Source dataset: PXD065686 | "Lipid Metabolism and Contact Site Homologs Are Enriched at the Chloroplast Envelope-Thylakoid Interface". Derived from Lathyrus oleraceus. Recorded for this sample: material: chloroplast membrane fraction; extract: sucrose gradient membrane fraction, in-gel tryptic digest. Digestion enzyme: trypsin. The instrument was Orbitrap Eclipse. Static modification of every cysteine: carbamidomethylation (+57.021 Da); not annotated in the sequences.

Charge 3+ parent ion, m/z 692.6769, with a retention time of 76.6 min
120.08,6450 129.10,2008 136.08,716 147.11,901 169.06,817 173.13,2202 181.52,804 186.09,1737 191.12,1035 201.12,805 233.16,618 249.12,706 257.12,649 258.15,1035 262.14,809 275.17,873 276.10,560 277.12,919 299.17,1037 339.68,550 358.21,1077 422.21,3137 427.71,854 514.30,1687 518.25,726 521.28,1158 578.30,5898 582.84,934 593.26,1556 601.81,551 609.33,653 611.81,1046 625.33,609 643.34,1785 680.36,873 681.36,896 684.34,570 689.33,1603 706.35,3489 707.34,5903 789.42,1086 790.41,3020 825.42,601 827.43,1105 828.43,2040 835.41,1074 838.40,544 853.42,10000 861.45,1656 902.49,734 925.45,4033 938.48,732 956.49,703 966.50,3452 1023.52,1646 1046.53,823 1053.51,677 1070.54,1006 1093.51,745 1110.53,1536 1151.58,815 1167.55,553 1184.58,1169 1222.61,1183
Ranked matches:
1. KTTM[Oxidation]DLFLGQAFEGVM[Oxidation]QK	confident
Calculated monoisotopic mass: 2075.0067 Da | Precursor error: +1.0 ppm | Bonds covered: 13 of 17 | From protein: NAD(P)H dehydrogenase subunit CRR3, chloroplastic (KIW84_061244, A0A9D4W570) | Location: 124-141 | Species: Pisum sativum | Order taken from the database: K1-D5
Ion assignments: 853.42 [b7], 120.08 [imm F], 707.34 [y6], 578.30 [y5], 925.45 [y8], 706.35 [b6], 966.50 [b8], 422.21 [y3], 790.41 [y7-CH4SO], 129.10 [y1-H2O], 643.34 [y6-CH4SO], 186.09 [internal-GQ], 514.30 [y5-CH4SO], 861.45 [y8-CH4SO], 1023.52 [b9], 593.26 [b5], 1110.53 [y10], 1222.61 [b11], 521.28 [y4], 789.42 [b7-CH4SO], 358.21 [y3-CH4SO], 835.41 [b7-H2O], 611.81 [b11++], 299.17 [internal-LGQ], 258.15 [y2-NH3], 277.12 [internal-FE], 147.11 [y1], 275.17 [y2], 427.71 [y7++], 1046.53 [y10-CH4SO], 1151.58 [b10], 1093.51 [y10-NH3], 518.25 [y9-H2O++], 249.12 [internal-FE-CO], 1053.51 [y9], 257.12 [internal-GQA], 825.42 [a7], 276.10 [internal-M[Oxidation]Q]